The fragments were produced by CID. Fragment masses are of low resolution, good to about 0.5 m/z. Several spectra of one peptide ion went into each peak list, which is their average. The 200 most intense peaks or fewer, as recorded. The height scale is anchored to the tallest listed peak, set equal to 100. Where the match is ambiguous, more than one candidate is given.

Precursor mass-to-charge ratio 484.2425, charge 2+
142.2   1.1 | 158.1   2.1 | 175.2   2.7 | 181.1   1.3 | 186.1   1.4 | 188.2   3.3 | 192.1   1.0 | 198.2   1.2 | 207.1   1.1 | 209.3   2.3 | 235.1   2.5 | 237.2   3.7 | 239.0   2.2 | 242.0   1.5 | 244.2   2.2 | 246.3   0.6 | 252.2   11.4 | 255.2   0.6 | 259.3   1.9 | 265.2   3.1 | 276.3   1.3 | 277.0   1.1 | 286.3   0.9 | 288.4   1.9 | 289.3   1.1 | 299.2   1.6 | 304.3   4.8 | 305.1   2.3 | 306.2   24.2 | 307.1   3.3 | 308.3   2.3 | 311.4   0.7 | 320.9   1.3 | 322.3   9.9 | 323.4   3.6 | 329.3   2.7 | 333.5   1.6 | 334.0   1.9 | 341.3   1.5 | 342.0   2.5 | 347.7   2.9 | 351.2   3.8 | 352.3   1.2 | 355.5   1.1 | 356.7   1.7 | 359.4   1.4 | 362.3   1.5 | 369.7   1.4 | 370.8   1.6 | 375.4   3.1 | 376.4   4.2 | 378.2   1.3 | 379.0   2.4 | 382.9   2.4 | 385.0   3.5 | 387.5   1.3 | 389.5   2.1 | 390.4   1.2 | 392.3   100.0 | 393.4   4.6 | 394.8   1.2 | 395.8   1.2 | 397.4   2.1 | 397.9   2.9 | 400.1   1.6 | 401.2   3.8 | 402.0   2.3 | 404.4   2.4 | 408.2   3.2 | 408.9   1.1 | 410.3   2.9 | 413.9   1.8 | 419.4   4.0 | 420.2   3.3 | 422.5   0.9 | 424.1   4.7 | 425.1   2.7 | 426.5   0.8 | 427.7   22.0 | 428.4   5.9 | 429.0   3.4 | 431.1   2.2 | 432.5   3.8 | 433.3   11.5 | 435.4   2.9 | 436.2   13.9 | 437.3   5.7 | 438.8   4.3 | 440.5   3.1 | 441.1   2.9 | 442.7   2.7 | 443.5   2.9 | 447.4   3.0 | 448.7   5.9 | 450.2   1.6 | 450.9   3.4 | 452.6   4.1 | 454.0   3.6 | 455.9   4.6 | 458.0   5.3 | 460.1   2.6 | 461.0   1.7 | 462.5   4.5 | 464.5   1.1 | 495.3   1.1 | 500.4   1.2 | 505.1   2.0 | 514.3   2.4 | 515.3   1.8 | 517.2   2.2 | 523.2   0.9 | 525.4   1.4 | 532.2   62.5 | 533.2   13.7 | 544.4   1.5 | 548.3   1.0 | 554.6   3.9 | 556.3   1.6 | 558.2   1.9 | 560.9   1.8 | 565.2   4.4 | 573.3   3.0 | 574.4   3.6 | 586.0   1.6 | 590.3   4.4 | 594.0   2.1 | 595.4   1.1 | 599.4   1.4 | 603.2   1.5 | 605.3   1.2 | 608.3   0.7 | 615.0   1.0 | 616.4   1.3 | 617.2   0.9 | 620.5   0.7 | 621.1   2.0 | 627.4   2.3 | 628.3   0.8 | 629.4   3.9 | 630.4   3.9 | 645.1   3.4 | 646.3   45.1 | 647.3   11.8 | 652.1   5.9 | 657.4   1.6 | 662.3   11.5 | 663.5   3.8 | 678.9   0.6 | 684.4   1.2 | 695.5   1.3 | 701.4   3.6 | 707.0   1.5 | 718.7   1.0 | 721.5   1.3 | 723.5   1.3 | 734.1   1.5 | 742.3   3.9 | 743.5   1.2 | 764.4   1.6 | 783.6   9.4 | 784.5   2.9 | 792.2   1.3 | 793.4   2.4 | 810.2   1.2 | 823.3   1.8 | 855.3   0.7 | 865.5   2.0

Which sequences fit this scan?
LAHNPEMR
ID confidence: 0.99

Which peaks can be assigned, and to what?
158.1 is y1-NH3+; 175.2 is y1+; 306.2 is y2+; 322.3 is b3+; 392.3 is y6++; 427.7 is y7++; 436.2 is b4+; 532.2 is y4+; 646.3 is y5+; 647.3 is y5+ isotope; 662.3 is b6+; 793.4 is b7+

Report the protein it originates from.
Altronate oxidoreductase (uxaB, P0A6L7), residues 108 to 115.

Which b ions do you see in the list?
b3, b4, b6 and b7.